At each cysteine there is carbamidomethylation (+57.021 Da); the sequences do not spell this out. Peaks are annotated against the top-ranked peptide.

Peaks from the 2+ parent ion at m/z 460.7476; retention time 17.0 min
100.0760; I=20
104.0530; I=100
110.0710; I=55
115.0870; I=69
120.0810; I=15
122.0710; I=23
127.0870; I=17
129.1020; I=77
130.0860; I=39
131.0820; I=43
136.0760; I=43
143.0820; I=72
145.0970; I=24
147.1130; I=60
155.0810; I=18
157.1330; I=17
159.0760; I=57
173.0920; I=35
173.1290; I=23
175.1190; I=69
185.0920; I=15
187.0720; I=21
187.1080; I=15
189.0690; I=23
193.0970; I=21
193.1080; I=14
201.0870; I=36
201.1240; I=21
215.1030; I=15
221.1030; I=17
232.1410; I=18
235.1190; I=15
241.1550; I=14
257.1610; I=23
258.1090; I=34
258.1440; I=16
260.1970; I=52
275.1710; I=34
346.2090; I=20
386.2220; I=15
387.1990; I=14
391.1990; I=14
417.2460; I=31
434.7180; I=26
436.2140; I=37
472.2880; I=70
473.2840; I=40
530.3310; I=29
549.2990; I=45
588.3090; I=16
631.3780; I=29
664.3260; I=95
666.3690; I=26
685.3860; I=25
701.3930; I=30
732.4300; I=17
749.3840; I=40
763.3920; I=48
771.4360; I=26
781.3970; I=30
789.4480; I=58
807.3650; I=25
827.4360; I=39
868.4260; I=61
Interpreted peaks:
ion	m/z
y1	147.1130
y2	275.1710
y3	346.2090
y4	417.2460
y5	530.3310
y6	631.3780
y7	732.4300
y8	789.4480
b2	189.0690
y1-H2O	129.1020
y1-NH3	130.0860
y2-H2O	257.1610
y2-NH3	258.1440
y8-H2O	771.4360
y8-H2O^2	386.2220
Imm-M	104.0530
Suggested sequence: MGTTLAAQK
Chance of being right: 0.99
Mods: none
Cleavages seen: 8 of 8
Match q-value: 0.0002
Protein: Possible acyl-CoA dehydrogenase FadE16 (fadE16, O53926)
Protein positions: 277-285
Organism: Mycobacterium tuberculosis
Measured neutral mass: 919.481 Da
Residues whose order the peaks leave open: none

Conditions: The study covers Homo sapiens and Mycobacterium tuberculosis H37Rv. Conditions of this sample: material: exhaled breath condensate; extract: total protein, trypsin digest. The enzyme used for digestion was trypsin. Instrument of acquisition: Q Exactive HF-X.